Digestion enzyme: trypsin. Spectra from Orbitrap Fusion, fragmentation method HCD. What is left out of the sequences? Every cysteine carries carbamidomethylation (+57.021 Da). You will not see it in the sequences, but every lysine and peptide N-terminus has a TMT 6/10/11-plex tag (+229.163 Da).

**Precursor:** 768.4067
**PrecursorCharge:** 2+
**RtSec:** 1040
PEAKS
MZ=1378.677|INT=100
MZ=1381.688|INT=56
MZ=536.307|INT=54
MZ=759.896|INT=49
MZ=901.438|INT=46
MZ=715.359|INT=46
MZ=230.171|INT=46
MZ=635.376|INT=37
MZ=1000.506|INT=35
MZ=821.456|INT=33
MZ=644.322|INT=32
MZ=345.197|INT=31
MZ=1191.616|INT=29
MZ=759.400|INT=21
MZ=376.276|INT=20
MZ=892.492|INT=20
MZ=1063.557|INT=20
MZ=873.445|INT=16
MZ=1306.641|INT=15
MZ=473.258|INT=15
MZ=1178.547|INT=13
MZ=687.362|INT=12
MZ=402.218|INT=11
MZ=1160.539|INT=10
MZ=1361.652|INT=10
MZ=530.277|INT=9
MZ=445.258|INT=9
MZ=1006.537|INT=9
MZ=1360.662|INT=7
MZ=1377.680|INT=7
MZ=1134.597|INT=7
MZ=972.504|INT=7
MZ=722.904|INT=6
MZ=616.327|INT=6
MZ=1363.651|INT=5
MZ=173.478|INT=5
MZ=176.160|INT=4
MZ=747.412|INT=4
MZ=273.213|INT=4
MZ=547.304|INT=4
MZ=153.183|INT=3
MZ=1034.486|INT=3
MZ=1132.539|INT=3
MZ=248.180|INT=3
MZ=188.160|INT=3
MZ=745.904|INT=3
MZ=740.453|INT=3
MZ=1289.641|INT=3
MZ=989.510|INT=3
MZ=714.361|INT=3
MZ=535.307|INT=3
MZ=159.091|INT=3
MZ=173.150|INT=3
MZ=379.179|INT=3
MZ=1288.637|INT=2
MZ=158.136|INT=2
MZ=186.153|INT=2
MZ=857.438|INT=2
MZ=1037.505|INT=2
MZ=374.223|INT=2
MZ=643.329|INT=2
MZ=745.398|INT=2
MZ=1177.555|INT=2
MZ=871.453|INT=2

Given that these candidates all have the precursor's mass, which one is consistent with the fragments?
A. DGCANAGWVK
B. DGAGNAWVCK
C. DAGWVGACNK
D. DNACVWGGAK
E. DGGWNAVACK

B = DGAGNAWVCK. Count of matched b and y ions: 6 for A, 18 for B, 6 for C, 7 for D and 8 for E.

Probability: 99%
Fragment annotation: [(159.091, "immonium W"), (230.171, "tag ion"), (345.197, "b1"), (374.223, "a2"), (376.276, "y1"), (402.218, "b2"), (445.258, "a3"), (473.258, "b3"), (530.277, "b4"), (536.307, "y2"), (616.327, "a5"), (635.376, "y3"), (644.322, "b5"), (687.362, "a6"), (715.359, "b6"), (759.400, "precursor-H2O++"), (759.896, "precursor-NH3++"), (821.456, "y4"), (873.445, "a7"), (892.492, "y5"), (901.438, "b7"), (989.510, "y6-NH3"), (1000.506, "b8"), (1006.537, "y6"), (1063.557, "y7"), (1132.539, "a9"), (1134.597, "y8"), (1160.539, "b9"), (1191.616, "y9")]